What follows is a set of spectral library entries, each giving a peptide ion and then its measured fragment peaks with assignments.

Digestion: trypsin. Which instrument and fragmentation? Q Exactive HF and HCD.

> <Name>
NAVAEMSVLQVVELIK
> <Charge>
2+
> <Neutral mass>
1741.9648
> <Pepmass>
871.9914
Mass,height (%),assignment
101.071,29,Q immonium
102.055,13,E immonium
104.053,11,M immonium
110.071,46,
116.070,5,
119.677,5,
120.080,100,
129.066,5,
129.102,61,y1-H2O
130.086,14,y1-NH3
136.075,44,
141.065,11,
141.101,6,
147.112,32,y1
155.081,6,
157.133,5,
158.091,41,a2
159.075,5,
167.082,5,
169.097,15,
171.076,12,
171.113,15,
173.128,6,
175.119,15,
183.113,12,
183.149,6,
185.092,13,
185.128,12,
185.164,11,
186.086,65,b2
199.070,4,
199.180,11,
200.139,14,
201.086,11,
201.122,22,
212.103,12,
215.138,13,
216.097,5,
218.150,12,
223.154,5,
226.117,19,
226.154,5,
227.175,5,
228.134,5,
229.117,6,
230.115,5,
240.134,5,
242.149,17,int. AVA
243.132,5,
244.092,4,
244.165,18,
251.150,11,
254.149,5,
257.123,5,
257.159,10,a3
258.108,4,
260.197,6,y2
267.145,6,b3-H2O
268.129,14,b3-NH3
268.165,5,
283.143,5,
285.154,71,b3
300.156,12,int. VAE
303.176,9,
312.154,6,
315.201,5,
320.123,13,
325.188,5,
341.218,12,int. VLQ
356.192,12,b4
369.177,6,
373.281,4,y3
386.165,5,
446.238,5,
457.241,5,a5
485.234,7,b5
502.320,13,y4
514.287,7,
569.323,5,
601.387,13,y5
653.322,6,
692.373,13,
700.447,6,y6
743.369,5,
828.517,6,y7
918.482,5,
941.596,18,y8
942.613,5,
984.559,5,
986.491,4,
996.458,5,
1013.483,5,
1026.498,5,b10-NH3
1040.661,5,y9
1070.498,4,
1127.688,18,y10
1258.723,17,y11
1387.762,5,y12
1458.821,22,y13
1459.796,18,
ID confidence: 99%